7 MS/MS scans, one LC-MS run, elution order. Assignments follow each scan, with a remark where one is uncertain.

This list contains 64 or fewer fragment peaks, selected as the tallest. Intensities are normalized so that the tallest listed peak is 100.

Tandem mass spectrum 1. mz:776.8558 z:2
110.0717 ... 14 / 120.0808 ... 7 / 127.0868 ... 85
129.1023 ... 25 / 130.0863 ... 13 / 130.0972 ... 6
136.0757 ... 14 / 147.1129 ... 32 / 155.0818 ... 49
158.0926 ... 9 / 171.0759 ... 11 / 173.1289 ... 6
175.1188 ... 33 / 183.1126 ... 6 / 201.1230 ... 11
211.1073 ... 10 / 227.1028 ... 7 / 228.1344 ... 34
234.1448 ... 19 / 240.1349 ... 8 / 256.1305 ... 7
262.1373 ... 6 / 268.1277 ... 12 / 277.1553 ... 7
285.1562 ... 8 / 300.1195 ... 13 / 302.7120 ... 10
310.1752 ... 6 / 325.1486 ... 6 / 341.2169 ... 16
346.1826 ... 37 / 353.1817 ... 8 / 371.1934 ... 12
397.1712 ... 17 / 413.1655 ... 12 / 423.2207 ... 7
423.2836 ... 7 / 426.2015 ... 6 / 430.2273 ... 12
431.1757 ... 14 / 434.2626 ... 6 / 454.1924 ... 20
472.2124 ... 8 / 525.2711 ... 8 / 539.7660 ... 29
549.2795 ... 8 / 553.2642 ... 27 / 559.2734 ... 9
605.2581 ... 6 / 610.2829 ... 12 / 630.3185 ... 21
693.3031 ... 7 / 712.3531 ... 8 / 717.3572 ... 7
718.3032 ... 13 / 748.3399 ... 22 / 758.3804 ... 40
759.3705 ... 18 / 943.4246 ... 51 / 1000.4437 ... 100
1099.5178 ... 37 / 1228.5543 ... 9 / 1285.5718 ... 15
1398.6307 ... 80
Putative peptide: GPP(+15.99)GEVGPAGP(+15.99)SGDNGR (confidence 0.70) / other (confidence 0.30)
Ions assigned: [(127.0868, "a2"), (155.0818, "b2"), (158.0926, "y1-NH3"), (171.0759, "internal P(+15.99)G"), (175.1188, "y1"), (183.1126, "internal PP(+15.99)-CO"), (211.1073, "internal PP(+15.99)"), (240.1349, "a3"), (268.1277, "b3"), (300.1195, "internal P(+15.99)GE"), (325.1486, "b4"), (346.1826, "y3"), (397.1712, "internal PP(+15.99)GE"), (454.1924, "b5"), (472.2124, "y10++"), (553.2642, "b6"), (605.2581, "y6"), (610.2829, "b7"), (718.3032, "y7"), (748.3399, "y16++"), (943.4246, "y10"), (1000.4437, "y11"), (1099.5178, "y12"), (1228.5543, "y13"), (1285.5718, "y14"), (1398.6307, "y15")]

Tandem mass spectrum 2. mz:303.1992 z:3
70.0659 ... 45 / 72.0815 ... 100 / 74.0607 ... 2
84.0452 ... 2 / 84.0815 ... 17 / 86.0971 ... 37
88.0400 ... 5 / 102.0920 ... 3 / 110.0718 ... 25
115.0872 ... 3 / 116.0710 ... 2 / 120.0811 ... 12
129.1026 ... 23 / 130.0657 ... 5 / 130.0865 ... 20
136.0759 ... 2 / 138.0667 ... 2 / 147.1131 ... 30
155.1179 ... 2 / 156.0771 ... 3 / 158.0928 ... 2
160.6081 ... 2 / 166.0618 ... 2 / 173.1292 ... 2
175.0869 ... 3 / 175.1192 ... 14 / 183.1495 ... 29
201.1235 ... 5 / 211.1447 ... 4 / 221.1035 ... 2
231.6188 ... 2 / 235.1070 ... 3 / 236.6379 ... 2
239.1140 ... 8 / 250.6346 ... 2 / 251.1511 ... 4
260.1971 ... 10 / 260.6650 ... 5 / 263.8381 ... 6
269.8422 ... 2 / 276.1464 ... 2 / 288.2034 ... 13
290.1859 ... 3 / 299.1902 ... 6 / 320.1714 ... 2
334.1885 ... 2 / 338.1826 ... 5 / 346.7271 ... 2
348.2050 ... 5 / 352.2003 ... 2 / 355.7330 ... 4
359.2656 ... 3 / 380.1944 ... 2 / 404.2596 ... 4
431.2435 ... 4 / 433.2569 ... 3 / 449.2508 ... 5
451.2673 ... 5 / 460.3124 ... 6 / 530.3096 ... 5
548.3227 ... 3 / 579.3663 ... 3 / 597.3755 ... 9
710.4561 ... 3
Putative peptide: VPLHTVIK selected as M+1 (confidence 0.98)
Theoretical neutral mass: 905.5698 Da
Ions assigned: [(70.0659, "P immonium"), (72.0815, "V immonium"), (74.0607, "y1++"), (84.0815, "K-NH3 immonium"), (86.0971, "L/I immonium"), (110.0718, "H immonium"), (129.1026, "y1-H2O"), (130.0865, "y1-NH3"), (147.1131, "y1"), (173.1292, "internal TV-CO"), (183.1495, "internal PL-CO"), (201.1235, "internal TV"), (211.1447, "internal PL"), (221.1035, "internal HT-H2O"), (239.1140, "internal HT"), (251.1511, "internal LH"), (260.1971, "y2"), (269.8422, "y7+++"), (290.1859, "y5-H2O++"), (299.1902, "y5++"), (320.1714, "internal HTV-H2O"), (334.1885, "internal LHT-H2O"), (338.1826, "internal HTV"), (346.7271, "y6-H2O++"), (348.2050, "internal PLH"), (352.2003, "internal LHT"), (355.7330, "y6++"), (359.2656, "y3"), (404.2596, "y7++"), (449.2508, "internal PLHT"), (451.2673, "internal LHTV"), (460.3124, "y4"), (530.3096, "b5-H2O"), (548.3227, "b5"), (579.3663, "y5-H2O"), (597.3755, "y5"), (710.4561, "y6")]

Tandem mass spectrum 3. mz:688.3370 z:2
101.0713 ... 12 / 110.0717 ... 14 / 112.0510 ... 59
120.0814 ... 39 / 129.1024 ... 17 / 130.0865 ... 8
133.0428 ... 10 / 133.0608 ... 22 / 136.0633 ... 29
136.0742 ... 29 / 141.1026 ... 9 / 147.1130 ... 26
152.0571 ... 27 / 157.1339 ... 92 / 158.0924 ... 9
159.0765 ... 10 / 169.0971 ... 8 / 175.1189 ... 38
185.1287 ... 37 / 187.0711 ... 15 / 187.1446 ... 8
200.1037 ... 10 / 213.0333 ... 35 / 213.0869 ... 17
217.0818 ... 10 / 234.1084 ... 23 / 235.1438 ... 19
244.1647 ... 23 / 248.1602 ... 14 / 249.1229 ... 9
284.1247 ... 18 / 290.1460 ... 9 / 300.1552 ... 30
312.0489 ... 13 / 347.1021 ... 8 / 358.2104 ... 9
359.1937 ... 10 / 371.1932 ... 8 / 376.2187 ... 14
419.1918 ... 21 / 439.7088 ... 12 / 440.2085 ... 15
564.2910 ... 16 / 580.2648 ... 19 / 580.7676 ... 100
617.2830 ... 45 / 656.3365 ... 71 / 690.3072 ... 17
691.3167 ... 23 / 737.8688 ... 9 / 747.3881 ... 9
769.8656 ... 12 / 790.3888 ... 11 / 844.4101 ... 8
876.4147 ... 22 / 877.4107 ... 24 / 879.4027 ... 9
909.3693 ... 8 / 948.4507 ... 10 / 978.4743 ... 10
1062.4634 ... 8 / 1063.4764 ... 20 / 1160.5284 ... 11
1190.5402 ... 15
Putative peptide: AIDAQEEEIQTK selected as M+1 (confidence 0.50) / AIDAQ(+0.98)EEEIQTK (confidence 0.40)
Ions assigned for the first candidate: [(101.0713, "Q immonium"), (129.1024, "y1-H2O"), (130.0865, "y1-NH3"), (147.1130, "y1"), (157.1339, "a2"), (185.1287, "b2"), (248.1602, "y2"), (300.1552, "b3"), (358.2104, "y3-H2O"), (359.1937, "y3-NH3"), (371.1932, "b4"), (376.2187, "y3"), (747.3881, "y6"), (1190.5402, "y10")]

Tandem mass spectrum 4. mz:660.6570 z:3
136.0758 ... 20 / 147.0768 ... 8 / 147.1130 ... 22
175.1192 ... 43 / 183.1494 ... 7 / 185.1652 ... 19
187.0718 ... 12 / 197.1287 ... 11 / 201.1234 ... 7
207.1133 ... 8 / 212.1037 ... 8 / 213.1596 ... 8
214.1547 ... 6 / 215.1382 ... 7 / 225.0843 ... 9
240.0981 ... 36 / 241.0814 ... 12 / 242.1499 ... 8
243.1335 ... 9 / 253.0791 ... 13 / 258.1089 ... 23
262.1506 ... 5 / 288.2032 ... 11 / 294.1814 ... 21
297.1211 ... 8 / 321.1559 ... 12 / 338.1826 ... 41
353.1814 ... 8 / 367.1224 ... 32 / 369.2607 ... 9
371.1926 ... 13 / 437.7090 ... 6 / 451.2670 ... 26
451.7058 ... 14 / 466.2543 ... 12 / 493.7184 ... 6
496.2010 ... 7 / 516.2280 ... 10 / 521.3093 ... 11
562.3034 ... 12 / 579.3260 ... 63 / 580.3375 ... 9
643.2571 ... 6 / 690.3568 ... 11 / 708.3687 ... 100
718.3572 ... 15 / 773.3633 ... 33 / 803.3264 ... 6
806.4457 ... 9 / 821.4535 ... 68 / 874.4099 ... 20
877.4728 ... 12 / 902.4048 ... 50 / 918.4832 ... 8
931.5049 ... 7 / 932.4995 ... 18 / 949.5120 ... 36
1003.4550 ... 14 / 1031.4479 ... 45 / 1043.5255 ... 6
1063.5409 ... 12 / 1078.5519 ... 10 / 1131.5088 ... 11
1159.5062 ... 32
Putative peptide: VLREC(+57.02)N(+0.98)EEQLEQIYR (confidence 0.98)
Theoretical neutral mass: 1978.9418 Da
Ions assigned: [(136.0758, "Y immonium"), (175.1192, "y1"), (185.1652, "a2"), (213.1596, "b2"), (214.1547, "internal QL-CO"), (215.1382, "internal LE-CO"), (240.0981, "internal EQ-H2O"), (242.1499, "internal QL"), (243.1335, "internal LE"), (258.1089, "internal EQ"), (321.1559, "y2-NH3"), (338.1826, "y2"), (353.1814, "internal EQL-H2O"), (369.2607, "b3"), (371.1926, "internal EQL"), (451.2670, "y3"), (451.7058, "b7++"), (466.2543, "y7-H2O++"), (516.2280, "b8++"), (562.3034, "y4-NH3"), (579.3260, "y4"), (690.3568, "y5-H2O"), (708.3687, "y5"), (773.3633, "b6"), (821.4535, "y6"), (874.4099, "a7"), (902.4048, "b7"), (931.5049, "y7-H2O"), (949.5120, "y7"), (1003.4550, "a8"), (1031.4479, "b8"), (1078.5519, "y8"), (1131.5088, "a9"), (1159.5062, "b9")]

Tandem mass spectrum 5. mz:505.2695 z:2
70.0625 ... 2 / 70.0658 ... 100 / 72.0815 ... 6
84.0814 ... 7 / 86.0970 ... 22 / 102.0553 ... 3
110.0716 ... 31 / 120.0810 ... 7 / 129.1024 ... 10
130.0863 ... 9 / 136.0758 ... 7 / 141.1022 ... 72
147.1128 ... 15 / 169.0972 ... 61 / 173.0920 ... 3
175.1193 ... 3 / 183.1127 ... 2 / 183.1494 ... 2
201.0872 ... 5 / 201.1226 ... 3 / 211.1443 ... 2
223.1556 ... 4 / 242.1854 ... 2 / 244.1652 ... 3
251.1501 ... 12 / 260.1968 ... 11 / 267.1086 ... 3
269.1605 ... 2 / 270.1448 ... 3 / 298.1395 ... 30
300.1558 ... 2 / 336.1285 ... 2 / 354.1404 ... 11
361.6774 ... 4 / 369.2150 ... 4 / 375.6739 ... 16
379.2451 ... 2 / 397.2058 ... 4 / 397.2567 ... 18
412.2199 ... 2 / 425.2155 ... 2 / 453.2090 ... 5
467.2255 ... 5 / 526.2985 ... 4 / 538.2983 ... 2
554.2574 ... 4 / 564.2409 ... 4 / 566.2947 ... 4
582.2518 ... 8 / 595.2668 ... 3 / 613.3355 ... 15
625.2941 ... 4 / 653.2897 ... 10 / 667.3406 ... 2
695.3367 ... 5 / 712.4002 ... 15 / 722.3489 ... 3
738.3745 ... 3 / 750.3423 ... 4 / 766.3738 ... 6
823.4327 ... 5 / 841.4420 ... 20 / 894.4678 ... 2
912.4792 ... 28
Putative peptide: PAEVSEHLK (confidence 0.99)
Theoretical neutral mass: 1008.5240 Da
Specificity: one end was not made by the enzyme
Ions assigned: [(70.0658, "P immonium"), (72.0815, "V immonium"), (84.0814, "K-NH3 immonium"), (86.0970, "L/I immonium"), (102.0553, "E immonium"), (110.0716, "H immonium"), (129.1024, "y1-H2O"), (130.0863, "y1-NH3"), (141.1022, "a2"), (147.1128, "y1"), (169.0972, "b2"), (173.0920, "internal AE-CO"), (201.0872, "internal AE"), (223.1556, "internal HL-CO"), (242.1854, "y2-H2O"), (251.1501, "internal HL"), (260.1968, "y2"), (267.1086, "internal EH"), (270.1448, "a3"), (298.1395, "b3"), (300.1558, "internal AEV"), (336.1285, "internal SEH-H2O"), (354.1404, "internal SEH"), (369.2150, "a4"), (375.6739, "b7++"), (379.2451, "y3-H2O"), (397.2058, "b4"), (397.2567, "y3"), (412.2199, "y7-H2O++"), (453.2090, "internal VSEH"), (467.2255, "internal SEHL"), (526.2985, "y4"), (595.2668, "b6-H2O"), (613.3355, "y5"), (712.4002, "y6"), (722.3489, "a7"), (750.3423, "b7"), (823.4327, "y7-H2O"), (841.4420, "y7"), (894.4678, "y8-H2O"), (912.4792, "y8")]

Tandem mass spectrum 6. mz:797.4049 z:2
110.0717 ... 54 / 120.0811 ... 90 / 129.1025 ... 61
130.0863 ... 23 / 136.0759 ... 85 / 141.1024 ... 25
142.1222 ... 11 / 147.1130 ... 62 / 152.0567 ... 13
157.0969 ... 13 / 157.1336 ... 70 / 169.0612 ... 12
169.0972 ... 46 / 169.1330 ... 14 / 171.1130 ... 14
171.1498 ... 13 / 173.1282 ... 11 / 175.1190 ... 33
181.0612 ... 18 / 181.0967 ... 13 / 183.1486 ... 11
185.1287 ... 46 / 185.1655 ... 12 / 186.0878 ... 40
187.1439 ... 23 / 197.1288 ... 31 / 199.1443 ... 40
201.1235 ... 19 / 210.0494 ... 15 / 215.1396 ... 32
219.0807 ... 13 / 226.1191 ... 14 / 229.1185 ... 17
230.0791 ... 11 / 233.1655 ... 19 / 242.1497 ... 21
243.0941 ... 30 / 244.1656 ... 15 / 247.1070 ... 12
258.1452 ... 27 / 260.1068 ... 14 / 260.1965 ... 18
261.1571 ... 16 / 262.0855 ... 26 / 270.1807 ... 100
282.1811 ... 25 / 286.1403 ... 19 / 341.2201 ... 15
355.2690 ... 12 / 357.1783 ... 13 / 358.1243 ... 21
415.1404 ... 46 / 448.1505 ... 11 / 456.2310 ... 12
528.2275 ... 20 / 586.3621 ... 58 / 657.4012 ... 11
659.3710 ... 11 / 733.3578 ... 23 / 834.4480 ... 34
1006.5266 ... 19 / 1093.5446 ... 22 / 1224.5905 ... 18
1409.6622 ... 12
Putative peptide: AIGQMSSDFAPTLQK (confidence 0.99)
Theoretical neutral mass: 1592.7868 Da
Specificity: one end was not made by the enzyme
Ions assigned: [(120.0811, "F immonium"), (129.1025, "y1-H2O"), (130.0863, "y1-NH3"), (147.1130, "y1"), (157.1336, "a2"), (185.1287, "b2"), (242.1497, "b3"), (258.1452, "y2-NH3"), (586.3621, "y5"), (657.4012, "y6"), (1006.5266, "y9"), (1093.5446, "y10"), (1224.5905, "y11"), (1409.6622, "y13")]

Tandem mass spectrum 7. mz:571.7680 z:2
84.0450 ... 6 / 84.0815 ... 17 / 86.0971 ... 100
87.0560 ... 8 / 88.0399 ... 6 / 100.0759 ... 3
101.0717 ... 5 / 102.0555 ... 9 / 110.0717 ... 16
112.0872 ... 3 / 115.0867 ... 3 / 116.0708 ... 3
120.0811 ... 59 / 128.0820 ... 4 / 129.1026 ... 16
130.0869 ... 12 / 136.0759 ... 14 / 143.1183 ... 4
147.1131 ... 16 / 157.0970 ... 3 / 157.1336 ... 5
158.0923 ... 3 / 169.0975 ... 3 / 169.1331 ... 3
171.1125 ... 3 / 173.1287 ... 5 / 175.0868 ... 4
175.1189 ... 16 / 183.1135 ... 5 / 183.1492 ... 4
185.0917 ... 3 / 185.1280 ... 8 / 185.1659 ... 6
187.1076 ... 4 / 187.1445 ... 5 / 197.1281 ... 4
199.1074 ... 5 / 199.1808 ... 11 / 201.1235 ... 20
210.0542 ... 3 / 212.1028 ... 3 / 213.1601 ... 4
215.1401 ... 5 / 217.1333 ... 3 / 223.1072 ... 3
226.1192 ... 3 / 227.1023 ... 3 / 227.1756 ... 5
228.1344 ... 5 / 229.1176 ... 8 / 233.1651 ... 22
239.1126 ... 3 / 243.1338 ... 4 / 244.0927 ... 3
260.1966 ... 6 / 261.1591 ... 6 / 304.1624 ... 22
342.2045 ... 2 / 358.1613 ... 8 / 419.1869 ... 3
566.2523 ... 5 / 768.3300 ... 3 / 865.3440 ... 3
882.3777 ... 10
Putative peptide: FLNW(+15.99)FDER (confidence 0.90)
Theoretical neutral mass: 1141.5193 Da
Ions assigned: [(84.0450, "E-H2O immonium"), (86.0971, "L/I immonium"), (87.0560, "N immonium"), (88.0399, "D immonium"), (102.0555, "E immonium"), (112.0872, "R-NH3 immonium"), (120.0811, "F immonium"), (158.0923, "y1-NH3"), (175.1189, "y1"), (228.1344, "internal LN"), (233.1651, "a2"), (261.1591, "b2"), (304.1624, "y2"), (419.1869, "y3"), (566.2523, "y4"), (768.3300, "y5"), (865.3440, "y6-NH3"), (882.3777, "y6")]

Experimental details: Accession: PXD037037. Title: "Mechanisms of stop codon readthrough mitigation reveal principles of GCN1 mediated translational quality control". Species in the dataset: Caenorhabditis elegans and Homo sapiens. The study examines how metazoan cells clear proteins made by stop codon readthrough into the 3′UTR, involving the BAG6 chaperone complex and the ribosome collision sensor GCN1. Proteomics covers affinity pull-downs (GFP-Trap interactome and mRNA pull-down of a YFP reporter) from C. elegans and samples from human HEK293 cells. Worm lysates were used for GFP-Trap or UV-crosslinked biotinylated-probe mRNA pull-down. Bound proteins were digested on-bead with the iST kit (trypsin) and measured label-free on a Q Exactive HF. Digested with trypsin. Instrument = Q Exactive HF; fragmentation = HCD.